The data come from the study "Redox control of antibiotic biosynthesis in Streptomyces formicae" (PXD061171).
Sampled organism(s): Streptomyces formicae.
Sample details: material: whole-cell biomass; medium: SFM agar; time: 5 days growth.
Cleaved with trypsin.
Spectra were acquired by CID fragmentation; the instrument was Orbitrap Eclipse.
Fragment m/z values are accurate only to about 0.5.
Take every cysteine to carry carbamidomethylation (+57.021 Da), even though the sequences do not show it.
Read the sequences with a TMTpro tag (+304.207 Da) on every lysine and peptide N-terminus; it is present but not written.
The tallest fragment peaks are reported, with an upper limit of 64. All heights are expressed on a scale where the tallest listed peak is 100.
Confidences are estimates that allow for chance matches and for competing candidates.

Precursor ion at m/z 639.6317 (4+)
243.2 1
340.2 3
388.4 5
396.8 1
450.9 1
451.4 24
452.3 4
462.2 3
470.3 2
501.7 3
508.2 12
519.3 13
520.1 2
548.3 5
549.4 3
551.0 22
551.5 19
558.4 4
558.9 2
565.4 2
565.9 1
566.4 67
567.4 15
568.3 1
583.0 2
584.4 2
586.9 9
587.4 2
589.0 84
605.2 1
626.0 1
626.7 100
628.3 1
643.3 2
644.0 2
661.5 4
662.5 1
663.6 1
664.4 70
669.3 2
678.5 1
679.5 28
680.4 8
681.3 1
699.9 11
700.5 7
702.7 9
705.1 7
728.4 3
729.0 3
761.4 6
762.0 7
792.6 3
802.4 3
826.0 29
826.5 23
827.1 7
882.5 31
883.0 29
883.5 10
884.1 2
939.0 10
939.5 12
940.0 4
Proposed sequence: VLHALDQQQAIELLLDK
Estimated probability: 0.99
Alternative assignments: n/a
Modified residues: only the fixed ones | Precursor error: -0.1 ppm | Share of listed intensity explained: 33% | Backbone bonds with an ion: 7 of 16 | From protein: Transcription termination factor Rho (rho, A0A291QGB5) | Location: 636-652 | Organism: Streptomyces formicae | Order not shown by the fragments: V1-A10
Fragment matches:
340.2,y3++
451.4,y1
452.3,y1 isotope
548.3,y2-H2O
566.4,y2
567.4,y2 isotope
661.5,y3-H2O
662.5,y3-H2O isotope
679.5,y3
680.4,y3 isotope
705.1,b10++
761.4,b11++
792.6,y4
826.0,b12++
882.5,b13++
939.5,b14++